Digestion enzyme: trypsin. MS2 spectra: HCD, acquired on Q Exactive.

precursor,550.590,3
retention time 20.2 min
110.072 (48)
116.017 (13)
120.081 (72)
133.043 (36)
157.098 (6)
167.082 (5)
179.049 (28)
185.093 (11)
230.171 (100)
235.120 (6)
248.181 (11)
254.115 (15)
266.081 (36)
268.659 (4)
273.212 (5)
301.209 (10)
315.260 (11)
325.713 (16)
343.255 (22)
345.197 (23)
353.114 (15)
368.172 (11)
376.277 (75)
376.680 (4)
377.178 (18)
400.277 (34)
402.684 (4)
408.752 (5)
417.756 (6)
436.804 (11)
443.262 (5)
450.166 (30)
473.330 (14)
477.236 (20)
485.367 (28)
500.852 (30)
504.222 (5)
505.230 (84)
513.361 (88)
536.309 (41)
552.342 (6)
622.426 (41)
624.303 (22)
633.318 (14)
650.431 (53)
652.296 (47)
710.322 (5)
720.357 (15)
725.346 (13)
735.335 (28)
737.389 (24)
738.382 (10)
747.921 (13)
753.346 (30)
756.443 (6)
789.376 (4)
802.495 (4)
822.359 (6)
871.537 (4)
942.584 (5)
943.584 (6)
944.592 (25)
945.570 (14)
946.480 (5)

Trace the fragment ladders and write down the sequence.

Precursor: m/z 550.590; charge: 3+; neutral mass: 1648.748 Da.

The y ladder begins at 19.018 (water plus a proton) and is read from the C-terminus:
y1 376.277: +357.259 = K(+229.16)
y2 536.309: +160.032 = C(+57.02)
y4 737.389: +201.080 = possibly N + S (order not shown)
The last y ion falls 912.37 short of MH+, which corresponds to residues left unassigned

Beginning at a proton (1.007), read the b ions from the N-terminus:
b1 345.197: +344.190 = D with the terminal +229.16
b2 505.230: +160.033 = C(+57.02)
b3 652.296: +147.066 = F
b4 753.346: +101.050 = T

b 753.346 plus y 737.389 differs from the neutral mass plus two protons by 160.03 = C(+57.02)

The steps fix [TMT6plex]-DC[Carbamidomethyl]FTC[Carbamidomethyl](201.080 Da)C[Carbamidomethyl]K[TMT6plex], where a mass stands for residues that they leave open.

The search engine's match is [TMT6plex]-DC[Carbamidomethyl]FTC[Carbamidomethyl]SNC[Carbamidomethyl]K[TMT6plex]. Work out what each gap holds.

SN weighs 201.075, for the gap of 201.080.
Calculated mass 1648.741 Da; observed 1648.748 Da.

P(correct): 0.99
Peak identities:
| m/z | ion |
|---|---|
| 120.081 | immonium F |
| 133.043 | immonium C(cam) |
| 230.171 | whole tag |
| 268.659 | y2^2 |
| 345.197 | b1 |
| 376.277 | y1 |
| 477.236 | a2 |
| 505.230 | b2 |
| 536.309 | y2 |
| 624.303 | a3 |
| 633.318 | y3-NH3 |
| 652.296 | b3 |
| 720.357 | y4-NH3 |
| 735.335 | b4-H2O |
| 737.389 | y4 |
| 753.346 | b4 |